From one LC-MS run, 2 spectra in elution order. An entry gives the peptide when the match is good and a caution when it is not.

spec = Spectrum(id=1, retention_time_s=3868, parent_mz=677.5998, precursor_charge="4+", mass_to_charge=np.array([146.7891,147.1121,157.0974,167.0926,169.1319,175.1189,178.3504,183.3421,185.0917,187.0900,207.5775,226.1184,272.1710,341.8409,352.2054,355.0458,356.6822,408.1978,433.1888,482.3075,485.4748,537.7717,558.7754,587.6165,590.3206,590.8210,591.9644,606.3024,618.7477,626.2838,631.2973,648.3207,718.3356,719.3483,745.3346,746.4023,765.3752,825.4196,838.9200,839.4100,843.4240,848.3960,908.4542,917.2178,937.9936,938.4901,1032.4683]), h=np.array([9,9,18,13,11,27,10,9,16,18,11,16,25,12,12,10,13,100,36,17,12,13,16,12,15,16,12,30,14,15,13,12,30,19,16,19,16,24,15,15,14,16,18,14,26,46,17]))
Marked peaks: -
Best hit: no confident match

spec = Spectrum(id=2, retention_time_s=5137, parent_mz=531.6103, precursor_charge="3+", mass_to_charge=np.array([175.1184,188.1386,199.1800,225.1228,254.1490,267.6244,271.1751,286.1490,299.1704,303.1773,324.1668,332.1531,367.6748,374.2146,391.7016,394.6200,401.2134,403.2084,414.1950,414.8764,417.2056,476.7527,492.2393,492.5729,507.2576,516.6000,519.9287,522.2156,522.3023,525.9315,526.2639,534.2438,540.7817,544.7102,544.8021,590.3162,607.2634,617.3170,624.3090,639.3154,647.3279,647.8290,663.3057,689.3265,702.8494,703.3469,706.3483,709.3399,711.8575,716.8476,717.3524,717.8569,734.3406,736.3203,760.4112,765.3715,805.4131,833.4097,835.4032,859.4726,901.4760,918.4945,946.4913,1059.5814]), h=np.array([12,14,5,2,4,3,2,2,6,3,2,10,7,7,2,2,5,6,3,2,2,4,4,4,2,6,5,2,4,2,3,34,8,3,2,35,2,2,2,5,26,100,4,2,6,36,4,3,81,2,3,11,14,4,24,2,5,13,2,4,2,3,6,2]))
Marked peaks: -
Best hit: no reliable match

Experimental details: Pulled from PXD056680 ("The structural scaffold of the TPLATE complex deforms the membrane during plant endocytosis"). Organism of origin: Arabidopsis thaliana. Purified TPLATE complex crosslinked with DSSO in solution, reduced, alkylated, Trypsin/LysC digested; nanoLC on 50 cm μPAC C18 column, Orbitrap Fusion Lumos data-dependent acquisition with stepped HCD. Protease for the digest: trypsin.